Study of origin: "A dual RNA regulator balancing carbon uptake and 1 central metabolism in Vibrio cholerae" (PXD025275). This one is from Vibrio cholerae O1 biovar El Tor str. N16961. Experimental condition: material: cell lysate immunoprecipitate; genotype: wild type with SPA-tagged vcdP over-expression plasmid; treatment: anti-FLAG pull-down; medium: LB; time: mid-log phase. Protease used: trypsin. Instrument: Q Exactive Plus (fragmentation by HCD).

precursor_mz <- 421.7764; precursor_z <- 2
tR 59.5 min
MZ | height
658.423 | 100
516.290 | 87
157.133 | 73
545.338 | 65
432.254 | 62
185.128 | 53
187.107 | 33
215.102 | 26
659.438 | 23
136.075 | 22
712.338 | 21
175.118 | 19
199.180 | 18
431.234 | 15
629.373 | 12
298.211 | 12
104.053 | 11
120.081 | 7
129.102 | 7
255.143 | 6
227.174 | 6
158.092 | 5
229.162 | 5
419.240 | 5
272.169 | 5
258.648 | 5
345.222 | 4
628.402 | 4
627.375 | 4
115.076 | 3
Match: ALLLSGIR
Estimated confidence: 0.99
PTMs: none
Elemental formula: C38H71N11O10
Error: -0.3 ppm
Matched intensity: 58%
Backbone bonds with an ion: 5 of 7
Species: Vibrio cholerae
Observed mass: 841.538 Da
Order not shown by the fragments: A1-L2, G6-I7
Annotated peaks: [(658.423, "y6"), (157.133, "a2"), (545.338, "y5"), (432.254, "y4"), (185.128, "b2"), (175.118, "y1"), (199.180, "internal LL-CO"), (298.211, "b3"), (227.174, "internal LL"), (158.092, "y1-NH3"), (345.222, "y3")]